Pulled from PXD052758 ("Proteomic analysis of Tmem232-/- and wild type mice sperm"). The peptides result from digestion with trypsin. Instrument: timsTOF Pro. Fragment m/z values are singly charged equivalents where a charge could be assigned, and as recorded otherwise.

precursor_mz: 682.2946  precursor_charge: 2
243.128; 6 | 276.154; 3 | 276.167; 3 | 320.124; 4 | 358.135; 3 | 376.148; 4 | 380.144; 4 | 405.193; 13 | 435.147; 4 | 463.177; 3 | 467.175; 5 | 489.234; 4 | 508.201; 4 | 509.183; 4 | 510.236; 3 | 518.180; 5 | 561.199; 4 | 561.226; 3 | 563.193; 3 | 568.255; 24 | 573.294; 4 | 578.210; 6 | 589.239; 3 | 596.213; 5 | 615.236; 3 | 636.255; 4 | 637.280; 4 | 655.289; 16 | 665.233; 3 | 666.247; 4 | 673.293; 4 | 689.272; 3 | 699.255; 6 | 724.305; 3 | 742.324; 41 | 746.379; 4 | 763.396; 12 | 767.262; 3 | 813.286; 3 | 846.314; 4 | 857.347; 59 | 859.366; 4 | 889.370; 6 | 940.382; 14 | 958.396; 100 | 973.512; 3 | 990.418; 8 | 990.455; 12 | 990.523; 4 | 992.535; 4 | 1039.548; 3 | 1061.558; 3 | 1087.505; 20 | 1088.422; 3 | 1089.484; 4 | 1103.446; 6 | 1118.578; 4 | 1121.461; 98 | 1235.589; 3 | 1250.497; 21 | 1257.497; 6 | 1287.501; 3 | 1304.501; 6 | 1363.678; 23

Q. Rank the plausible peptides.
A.
1. LEYTDSSYEEK, probability 99%

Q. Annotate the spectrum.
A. 243.128 b2; 276.154 y2; 380.144 internal YTD; 405.193 y3; 467.175 internal YTDS; 489.234 b4-H2O; 509.183 internal EYTD; 561.226 y9++; 568.255 y4; 637.280 y5-H2O; 655.289 y5; 673.293 precursor-H2O++; 724.305 y6-H2O; 742.324 y6; 857.347 y7; 940.382 y8-H2O; 958.396 y8; 1088.422 b9; 1103.446 y9-H2O; 1121.461 y9; 1250.497 y10

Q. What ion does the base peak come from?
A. You are looking at y8 at m/z 958.396, which corresponds to the last 8 residues (TDSSYEEK), charge 1+.

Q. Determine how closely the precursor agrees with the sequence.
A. Taking 682.2986 as the calculated m/z, the error equals -5.9 ppm.

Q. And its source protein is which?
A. Glutathione S-transferase Mu 3 (Gstm3, P19639), residues 21 to 31; it is shared, with other genes numbering 1.